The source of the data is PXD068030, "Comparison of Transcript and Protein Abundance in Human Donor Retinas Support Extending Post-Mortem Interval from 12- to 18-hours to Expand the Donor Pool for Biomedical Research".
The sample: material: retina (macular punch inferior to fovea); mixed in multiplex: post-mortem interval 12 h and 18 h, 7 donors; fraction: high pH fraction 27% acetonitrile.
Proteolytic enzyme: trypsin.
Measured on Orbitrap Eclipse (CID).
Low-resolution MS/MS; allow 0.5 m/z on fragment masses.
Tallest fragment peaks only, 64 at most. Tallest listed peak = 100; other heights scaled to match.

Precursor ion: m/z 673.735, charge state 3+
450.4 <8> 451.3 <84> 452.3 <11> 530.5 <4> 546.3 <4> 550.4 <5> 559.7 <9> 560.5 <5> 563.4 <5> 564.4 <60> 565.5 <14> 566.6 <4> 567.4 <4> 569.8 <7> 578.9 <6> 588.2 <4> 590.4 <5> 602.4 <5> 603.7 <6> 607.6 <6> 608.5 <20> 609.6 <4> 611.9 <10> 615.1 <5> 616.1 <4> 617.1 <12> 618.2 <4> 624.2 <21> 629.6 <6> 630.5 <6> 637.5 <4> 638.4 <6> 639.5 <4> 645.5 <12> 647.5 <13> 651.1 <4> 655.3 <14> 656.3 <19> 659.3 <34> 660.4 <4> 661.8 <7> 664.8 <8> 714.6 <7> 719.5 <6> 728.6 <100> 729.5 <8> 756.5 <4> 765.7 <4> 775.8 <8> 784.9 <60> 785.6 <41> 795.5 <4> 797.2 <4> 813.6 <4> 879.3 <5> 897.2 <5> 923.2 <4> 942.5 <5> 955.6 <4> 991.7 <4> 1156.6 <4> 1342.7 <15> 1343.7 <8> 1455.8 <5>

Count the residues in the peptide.
The peptide has 16 residues.

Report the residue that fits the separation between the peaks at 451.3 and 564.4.
Gap of 113.1 observed, consistent with residue mass 113.1 for leucine or isoleucine (L/I).

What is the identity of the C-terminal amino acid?
Lysine, K.

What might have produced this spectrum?
ILSISADIETIGEILK[TMTpro] (confident)

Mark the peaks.
451.3 y1, 564.4 y2, 797.2 y12^2, 897.2 y14^2, 813.6 b8, 942.5 b9, 1156.6 b11, 578.9 b11^2, 1342.7 b13, 1455.8 b14, 728.6 b14^2, 784.9 b15^2, 567.4 b6-H2O, 795.5 b8-H2O, 775.8 b15-H2O^2, 452.3 y1 isotope, 565.5 y2 isotope, 1343.7 b13 isotope

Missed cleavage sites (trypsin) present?
No.

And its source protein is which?
Heterogeneous nuclear ribonucleoprotein K (HNRNPK, P61978), residues 87 to 102.